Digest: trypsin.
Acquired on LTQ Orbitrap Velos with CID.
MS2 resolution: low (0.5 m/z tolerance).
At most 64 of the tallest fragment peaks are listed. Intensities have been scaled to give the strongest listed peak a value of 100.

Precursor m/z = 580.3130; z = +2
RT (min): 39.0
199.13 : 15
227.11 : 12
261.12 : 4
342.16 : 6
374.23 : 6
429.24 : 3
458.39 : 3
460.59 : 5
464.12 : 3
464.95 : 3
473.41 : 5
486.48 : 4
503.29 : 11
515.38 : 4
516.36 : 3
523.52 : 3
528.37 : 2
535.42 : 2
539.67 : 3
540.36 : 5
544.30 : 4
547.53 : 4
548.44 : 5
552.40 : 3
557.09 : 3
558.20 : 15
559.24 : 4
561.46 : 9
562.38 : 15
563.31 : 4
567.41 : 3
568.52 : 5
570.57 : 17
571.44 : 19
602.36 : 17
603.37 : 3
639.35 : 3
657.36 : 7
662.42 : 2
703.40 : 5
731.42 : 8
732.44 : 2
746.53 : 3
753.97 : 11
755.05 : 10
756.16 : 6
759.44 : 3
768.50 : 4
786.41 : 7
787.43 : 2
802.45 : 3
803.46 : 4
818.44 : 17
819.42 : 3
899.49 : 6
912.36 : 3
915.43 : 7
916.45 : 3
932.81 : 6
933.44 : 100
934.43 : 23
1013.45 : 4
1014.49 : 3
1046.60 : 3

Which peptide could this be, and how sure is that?
1. LIDSEVEINK (99%)

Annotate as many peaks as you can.
| m/z | ion |
|---|---|
| 199.13 | a_2 |
| 227.11 | b_2 |
| 261.12 | y_2 |
| 342.16 | b_3 |
| 374.23 | y_3 |
| 429.24 | b_4 |
| 503.29 | y_4 |
| 540.36 | b_5-H2O |
| 558.20 | b_5 |
| 559.24 | b_5 isotope |
| 571.44 | precursor-H2O^2 |
| 602.36 | y_5 |
| 603.37 | y_5 isotope |
| 639.35 | b_6-H2O |
| 657.36 | b_6 |
| 731.42 | y_6 |
| 732.44 | y_6 isotope |
| 786.41 | b_7 |
| 787.43 | b_7 isotope |
| 818.44 | y_7 |
| 819.42 | y_7 isotope |
| 899.49 | b_8 |
| 915.43 | y_8-H2O |
| 933.44 | y_8 |
| 934.43 | y_8 isotope |
| 1013.45 | b_9 |
| 1014.49 | b_9 isotope |
| 1046.60 | y_9 |

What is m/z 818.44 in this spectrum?
m/z 818.44 is labelled y_7, which refers to the last 7 residues (SEVEINK), charge 1+.